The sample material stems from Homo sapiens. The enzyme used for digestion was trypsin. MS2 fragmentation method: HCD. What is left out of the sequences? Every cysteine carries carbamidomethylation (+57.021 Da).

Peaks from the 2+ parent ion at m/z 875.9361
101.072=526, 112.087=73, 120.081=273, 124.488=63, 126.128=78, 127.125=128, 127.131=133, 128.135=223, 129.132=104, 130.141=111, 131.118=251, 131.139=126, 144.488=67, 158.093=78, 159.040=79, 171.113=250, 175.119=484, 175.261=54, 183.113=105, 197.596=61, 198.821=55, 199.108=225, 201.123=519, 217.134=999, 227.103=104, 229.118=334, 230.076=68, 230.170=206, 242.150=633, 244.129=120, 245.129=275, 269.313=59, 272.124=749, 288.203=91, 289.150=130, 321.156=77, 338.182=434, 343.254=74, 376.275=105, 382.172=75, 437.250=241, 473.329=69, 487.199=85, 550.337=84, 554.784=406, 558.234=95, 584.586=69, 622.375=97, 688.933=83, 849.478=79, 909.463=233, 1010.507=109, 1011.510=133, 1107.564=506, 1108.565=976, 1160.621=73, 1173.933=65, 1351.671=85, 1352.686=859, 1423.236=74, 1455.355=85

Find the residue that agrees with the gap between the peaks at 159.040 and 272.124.
A difference of 113.084 is observed; it matches leucine or isoleucine (L/I), residue mass 113.084.

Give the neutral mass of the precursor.
That works out to 1749.858 Da: (m/z − 1.00728) × 2.

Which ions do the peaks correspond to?
imm(Q) = 101.072 | imm(R-NH3) = 112.087 | imm(F) = 120.081 | y1-NH3+ = 158.093 | b1+ = 159.040 | y1+ = 175.119 | a2+ = 244.129 | b2+ = 272.124 | y2-NH3+ = 321.156 | y2+ = 338.182 | b3-H2O+ = 382.172 | y3+ = 437.250 | int. PTCQ = 487.199 | y4+ = 550.337 | int. PTCQA = 558.234 | y7+ = 909.463 | y8+ = 1010.507 | y8+ M+1 = 1011.510 | y9+ = 1107.564 | y11+ = 1351.671

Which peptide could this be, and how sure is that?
{"[Carbamyl]-DLQPFPTCQALVYR": "high"}

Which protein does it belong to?
Ribosome biogenesis protein BOP1 (BOP1, Q14137), residues 397 to 410.

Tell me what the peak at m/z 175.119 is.
The annotation at m/z 175.119 is y1+, which stands for the last residue (R), charge 1+.